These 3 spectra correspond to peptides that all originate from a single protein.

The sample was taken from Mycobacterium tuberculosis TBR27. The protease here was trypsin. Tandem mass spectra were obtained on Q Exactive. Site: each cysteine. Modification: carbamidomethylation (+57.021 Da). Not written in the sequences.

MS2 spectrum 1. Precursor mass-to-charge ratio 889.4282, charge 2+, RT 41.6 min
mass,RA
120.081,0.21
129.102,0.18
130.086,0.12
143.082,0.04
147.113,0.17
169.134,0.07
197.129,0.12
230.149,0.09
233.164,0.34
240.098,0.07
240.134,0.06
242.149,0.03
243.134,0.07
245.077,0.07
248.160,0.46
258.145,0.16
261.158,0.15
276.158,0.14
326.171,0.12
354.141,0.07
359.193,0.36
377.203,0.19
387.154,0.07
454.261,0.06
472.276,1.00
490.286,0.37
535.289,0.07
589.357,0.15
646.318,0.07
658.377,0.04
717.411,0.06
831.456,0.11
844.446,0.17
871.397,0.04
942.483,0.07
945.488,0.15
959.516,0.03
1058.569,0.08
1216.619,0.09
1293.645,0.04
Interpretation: AAVDESM[+15.9949]LTGESVPVEK [99%]
What each peak is:
y4	472.276
y1-H2O	129.102
y8	844.446
y1	147.113
y2-H2O	258.145
y9	945.488
y2	276.158
y1-NH3	130.086
internal-PVE	326.171
y10	1058.569
y4-H2O	454.261
y6	658.377
b2	143.082
b3	242.149

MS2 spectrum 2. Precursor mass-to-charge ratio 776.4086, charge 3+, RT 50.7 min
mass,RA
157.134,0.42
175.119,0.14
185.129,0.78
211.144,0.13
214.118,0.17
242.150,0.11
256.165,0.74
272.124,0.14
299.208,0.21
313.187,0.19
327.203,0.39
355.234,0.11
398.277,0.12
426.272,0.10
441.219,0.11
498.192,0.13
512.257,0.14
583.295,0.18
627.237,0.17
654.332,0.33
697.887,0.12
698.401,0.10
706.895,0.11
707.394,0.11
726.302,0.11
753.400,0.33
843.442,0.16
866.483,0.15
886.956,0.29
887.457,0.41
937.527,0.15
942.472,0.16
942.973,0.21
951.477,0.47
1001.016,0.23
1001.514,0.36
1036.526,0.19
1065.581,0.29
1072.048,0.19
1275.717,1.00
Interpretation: LAAAVESGSEHPIGAAIVAAAHER [99%]
What each peak is:
y13	1275.717
b2	185.129
b3	256.165
y19^2+	951.477
a2	157.134
y18^2+ isotope	887.457
b4	327.203
y20^2+ isotope	1001.514
y6	654.332
y7	753.400
y11	1065.581
y18^2+	886.956
y20^2+	1001.016
y19-NH3^2+	942.973
a4	299.208
internal-AAAV	313.187
y22^2+	1072.048
y21^2+	1036.526
y5	583.295
internal-AAA	214.118
y19-H2O^2+	942.472
y17^2+	843.442
y8	866.483
y9	937.527
y4	512.257
y1	175.119
internal-PI	211.144
y14-H2O^2+	697.887
a5	398.277
y14^2+ isotope	707.394
y14^2+	706.895
internal-AAIV	355.234
y3	441.219
internal-AAV	242.150
b5	426.272

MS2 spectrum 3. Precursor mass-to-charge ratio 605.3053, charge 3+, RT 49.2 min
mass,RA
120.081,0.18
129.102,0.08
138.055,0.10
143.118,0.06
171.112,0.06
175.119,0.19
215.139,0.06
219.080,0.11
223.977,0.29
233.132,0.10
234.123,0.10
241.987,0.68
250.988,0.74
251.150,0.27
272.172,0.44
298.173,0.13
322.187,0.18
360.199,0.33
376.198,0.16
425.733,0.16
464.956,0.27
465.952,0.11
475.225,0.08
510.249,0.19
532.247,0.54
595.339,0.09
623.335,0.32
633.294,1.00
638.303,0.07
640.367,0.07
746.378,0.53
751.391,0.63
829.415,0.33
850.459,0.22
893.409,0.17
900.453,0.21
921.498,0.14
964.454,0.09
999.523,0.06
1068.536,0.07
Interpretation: LHAMGLQVAM[+15.9949]ITGDNAR [99%]
What each peak is:
y6	633.294
b7	751.391
y5	532.247
y7	746.378
y3	360.199
y8-CH4SO	829.415
b6	623.335
b2	251.150
b8	850.459
y9-CH4SO	900.453
y1	175.119
b5	510.249
b3	322.187
y8	893.409
b7^2+	376.198
b8^2+	425.733
b9	921.498
internal-AM[+15.9949]	219.080
y9	964.454
a6	595.339
y4	475.225
b10	1068.536
y10-CH4SO	999.523
internal-IT	215.139
internal-GL-CO	143.118
internal-GL	171.112

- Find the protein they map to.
  Probable copper-exporting P-type ATPase V (ctpV, P9WPS3).

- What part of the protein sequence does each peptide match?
  AAVDESMLTGESVPVEK (305-321), LAAAVESGSEHPIGAAIVAAAHER (489-512), LHAMGLQVAMITGDNAR (602-618).

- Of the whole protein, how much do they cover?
  They cover 8% of the protein, 58 of its 770 residues.